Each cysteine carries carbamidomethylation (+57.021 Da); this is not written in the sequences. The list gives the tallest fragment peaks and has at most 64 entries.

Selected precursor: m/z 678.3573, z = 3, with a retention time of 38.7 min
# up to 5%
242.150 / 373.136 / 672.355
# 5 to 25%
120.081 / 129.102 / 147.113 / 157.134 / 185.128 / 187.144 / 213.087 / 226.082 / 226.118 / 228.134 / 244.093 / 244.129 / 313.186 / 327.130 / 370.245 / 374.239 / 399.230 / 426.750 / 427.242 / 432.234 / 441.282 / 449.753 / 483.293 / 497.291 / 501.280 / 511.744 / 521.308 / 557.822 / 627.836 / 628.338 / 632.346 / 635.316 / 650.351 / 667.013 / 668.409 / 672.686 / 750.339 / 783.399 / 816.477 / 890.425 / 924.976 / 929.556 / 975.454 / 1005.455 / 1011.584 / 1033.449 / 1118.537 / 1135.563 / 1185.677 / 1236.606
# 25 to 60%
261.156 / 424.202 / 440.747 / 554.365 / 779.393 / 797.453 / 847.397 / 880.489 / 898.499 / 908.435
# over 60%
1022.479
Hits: {"KQLALNETINEEEFLNK": 0.99}
PTMs: none
Error: +1.2 ppm
Explained intensity: 74%
Bonds covered: 14 of 16
Precursor neutral mass: 2032.050 Da
Peak labels:
* 120.081 = b2-H2O++
* 129.102 = y1-H2O
* 147.113 = y1
* 157.134 = internal LA-CO
* 185.128 = internal LA
* 226.082 = internal NE-H2O
* 228.134 = internal LN
* 242.150 = internal QL
* 244.093 = internal NE
* 244.129 = y2-NH3
* 261.156 = y2
* 313.186 = internal QLA
* 370.245 = b3
* 373.136 = internal NEE
* 374.239 = y3
* 399.230 = b7++
* 440.747 = b8-H2O++
* 441.282 = b4
* 449.753 = b8++
* 497.291 = b9-H2O++
* 511.744 = y8++
* 521.308 = y4
* 554.365 = b5
* 627.836 = b11++
* 628.338 = b11++ 13C
* 632.346 = y5-H2O
* 650.351 = y5
* 668.409 = b6
* 672.355 = precursor-H2O+++
* 672.686 = precursor-NH3+++
* 779.393 = y6
* 797.453 = b7
* 880.489 = b8-H2O
* 890.425 = y7-H2O
* 898.499 = b8
* 908.435 = y7
* 1005.455 = y8-NH3
* 1011.584 = b9
* 1022.479 = y8
* 1118.537 = y9-NH3
* 1135.563 = y9
* 1236.606 = y10

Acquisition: Experimental condition: run type: standard. Tandem mass spectra were obtained by HCD. Origin: chemical peptide synthesis.